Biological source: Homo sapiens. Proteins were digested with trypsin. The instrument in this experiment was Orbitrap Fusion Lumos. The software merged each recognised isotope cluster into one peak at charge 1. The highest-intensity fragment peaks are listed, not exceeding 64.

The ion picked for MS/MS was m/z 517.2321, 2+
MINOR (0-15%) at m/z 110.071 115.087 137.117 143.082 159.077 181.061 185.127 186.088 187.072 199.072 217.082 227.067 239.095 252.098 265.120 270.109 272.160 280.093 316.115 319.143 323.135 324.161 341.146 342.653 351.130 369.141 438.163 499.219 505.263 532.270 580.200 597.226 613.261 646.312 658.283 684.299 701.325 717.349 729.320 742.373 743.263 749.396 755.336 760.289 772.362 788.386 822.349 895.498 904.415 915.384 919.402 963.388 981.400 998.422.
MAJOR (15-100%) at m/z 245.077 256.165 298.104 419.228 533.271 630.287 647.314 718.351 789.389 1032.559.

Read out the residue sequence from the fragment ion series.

Since the precursor at m/z 517.2321 has charge 2+, its neutral mass is 1032.450 Da.

y ions, from the C-terminus, starting at water plus a proton (19.018):
y1 185.127: +166.109 = R(+10.01)
y2 256.165: +71.038 = A
y3 419.228: +163.063 = Y
y4 533.271: +114.043 = N
y5 647.314: +114.043 = N
y6 718.351: +71.037 = A
y7 789.389: +71.038 = A
y8 904.415: +115.026 = D
Subtract the last y ion from the whole peptide (MH+): 129.04 = E

Beginning at a proton (1.007), read the b ions from the N-terminus:
b2 245.077: +244.070 = maybe D + E, or M(+15.99) + P; order not shown
b3 316.115: +71.038 = A

Match = EDAANNYAR[+10.0083], mass (calc.) = 1032.450 Da.

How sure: 99%
Labelled peaks: 185.127: y1, 256.165: y2, 419.228: y3, 533.271: y4, 647.314: y5, 324.161: y5(2+), 718.351: y6, 789.389: y7, 904.415: y8, 245.077: b2, 316.115: b3, 630.287: y5-NH3, 701.325: y6-NH3, 772.362: y7-NH3, 227.067: b2-H2O, 298.104: b3-H2O, 369.141: b4-H2O, 597.226: b6-H2O, 760.289: b7-H2O, 217.082: a2, 115.087: internal AA-CO, 143.082: internal AA, 159.077: internal DA-CO, 186.088: internal AN, 187.072: internal DA